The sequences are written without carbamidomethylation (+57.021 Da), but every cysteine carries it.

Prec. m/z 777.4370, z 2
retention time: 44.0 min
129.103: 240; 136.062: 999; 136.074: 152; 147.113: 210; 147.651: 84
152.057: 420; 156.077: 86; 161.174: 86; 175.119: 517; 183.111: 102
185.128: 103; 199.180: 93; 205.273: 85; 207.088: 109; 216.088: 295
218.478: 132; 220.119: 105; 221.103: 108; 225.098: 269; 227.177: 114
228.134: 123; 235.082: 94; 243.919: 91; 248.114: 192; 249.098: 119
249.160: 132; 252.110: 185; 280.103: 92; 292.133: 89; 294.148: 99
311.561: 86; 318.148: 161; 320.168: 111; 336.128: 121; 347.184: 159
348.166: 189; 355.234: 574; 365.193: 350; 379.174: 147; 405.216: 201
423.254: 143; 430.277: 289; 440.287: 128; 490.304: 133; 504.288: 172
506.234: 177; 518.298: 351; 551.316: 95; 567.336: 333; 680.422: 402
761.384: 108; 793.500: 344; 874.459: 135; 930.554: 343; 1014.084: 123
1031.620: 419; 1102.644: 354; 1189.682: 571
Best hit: LNHSATHLLHAALR
Chance of being right: 99%
Precursor mass error: +0.5 ppm; Backbone bonds with an ion: 10 of 13; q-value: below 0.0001; Source protein: Alanine--tRNA ligase (alaS, B4EUV7); Position in protein: 562-575; Organism: Proteus mirabilis; Order not shown by the fragments: L1-N2, A11-L13
Labelled peaks:
  175.119 y1
  228.134 b2
  347.184 b3-H2O
  348.166 b3-NH3
  365.193 b3
  430.277 y4
  506.234 b5-NH3
  567.336 y5
  680.422 y6
  761.384 b7
  793.500 y7
  874.459 b8
  930.554 y8
  1031.620 y9
  1102.644 y10
  1189.682 y11

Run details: The study's record names Candida albicans and Proteus mirabilis HI4320. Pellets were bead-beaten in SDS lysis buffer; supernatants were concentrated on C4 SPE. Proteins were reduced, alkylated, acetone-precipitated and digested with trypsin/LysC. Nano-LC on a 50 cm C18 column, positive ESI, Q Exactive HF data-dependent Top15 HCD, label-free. Recorded for this sample: strain: HI4320; medium: KBM cell culture medium; treatment: none (unconditioned medium); time: 5 h. Protein digestion was performed with trypsin. The peptides were measured on Q Exactive HF.